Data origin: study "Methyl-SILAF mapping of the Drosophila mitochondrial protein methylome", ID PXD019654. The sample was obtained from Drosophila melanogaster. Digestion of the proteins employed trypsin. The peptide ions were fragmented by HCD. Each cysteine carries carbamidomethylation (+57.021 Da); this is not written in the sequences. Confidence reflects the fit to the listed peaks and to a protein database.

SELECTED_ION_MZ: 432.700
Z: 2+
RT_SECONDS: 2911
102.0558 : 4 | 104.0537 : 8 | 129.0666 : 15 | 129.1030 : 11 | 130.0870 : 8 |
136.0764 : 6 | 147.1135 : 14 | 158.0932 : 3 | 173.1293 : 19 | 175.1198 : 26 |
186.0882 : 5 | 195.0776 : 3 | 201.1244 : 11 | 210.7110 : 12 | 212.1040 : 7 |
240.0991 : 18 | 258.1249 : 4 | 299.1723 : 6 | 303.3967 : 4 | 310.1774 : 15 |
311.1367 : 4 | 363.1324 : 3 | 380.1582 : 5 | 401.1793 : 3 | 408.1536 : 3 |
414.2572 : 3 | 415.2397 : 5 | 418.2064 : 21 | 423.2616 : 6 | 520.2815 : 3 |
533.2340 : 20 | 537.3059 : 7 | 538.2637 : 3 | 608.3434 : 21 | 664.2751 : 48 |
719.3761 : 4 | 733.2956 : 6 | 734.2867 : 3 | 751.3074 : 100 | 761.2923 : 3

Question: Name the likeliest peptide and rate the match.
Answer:
  ISMDNER, 99%

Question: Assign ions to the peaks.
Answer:
ion	m/z
imm. E	102.0558
imm. M	104.0537
y1-NH3	158.0932
a2	173.1293
y1	175.1198
b2	201.1244
y3-NH3	401.1793
y3	418.2064
y4	533.2340
y5	664.2751
y6-H2O	733.2956
y6-NH3	734.2867
y6	751.3074

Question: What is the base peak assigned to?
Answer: m/z 751.3074, ion y6, the last 6 residues (SMDNER), charge 1+.